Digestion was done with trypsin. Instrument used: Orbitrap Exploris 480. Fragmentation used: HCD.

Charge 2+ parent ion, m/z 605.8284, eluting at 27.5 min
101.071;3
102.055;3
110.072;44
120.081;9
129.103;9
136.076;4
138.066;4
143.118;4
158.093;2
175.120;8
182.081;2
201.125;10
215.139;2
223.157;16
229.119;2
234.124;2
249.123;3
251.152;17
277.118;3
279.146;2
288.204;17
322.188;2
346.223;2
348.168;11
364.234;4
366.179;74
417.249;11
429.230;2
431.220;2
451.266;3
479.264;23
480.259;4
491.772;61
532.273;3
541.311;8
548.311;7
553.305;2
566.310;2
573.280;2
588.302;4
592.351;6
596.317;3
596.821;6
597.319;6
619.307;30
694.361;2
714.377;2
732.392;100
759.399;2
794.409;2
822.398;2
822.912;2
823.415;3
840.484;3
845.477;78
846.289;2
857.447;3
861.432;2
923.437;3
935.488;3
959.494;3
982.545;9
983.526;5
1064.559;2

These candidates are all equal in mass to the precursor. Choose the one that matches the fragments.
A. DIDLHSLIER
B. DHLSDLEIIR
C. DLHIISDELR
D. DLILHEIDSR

Final answer: C, DLHIISDELR. Matched b and y ions per candidate: 7 for A, 6 for B, 15 for C and 7 for D.

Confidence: 99%
Interpreted peaks: E immonium 102.06, H immonium 110.07, y1-NH3+ 158.09, y1+ 175.12, a2+ 201.13, int LH-CO 223.16, b2+ 229.12, int LH 251.15, y2+ 288.20, b3-H2O+ 348.17, int LHI 364.23, b3+ 366.18, y3+ 417.25, a4+ 451.27, b4+ 479.26, y8++ 491.77, y4+ 532.27, y9++ 548.31, b5+ 592.35, precursor-H2O++ 596.82, precursor-NH3++ 597.32, y5+ 619.31, y6-H2O+ 714.38, y6+ 732.39, b7+ 794.41, y7+ 845.48, y8+ 982.55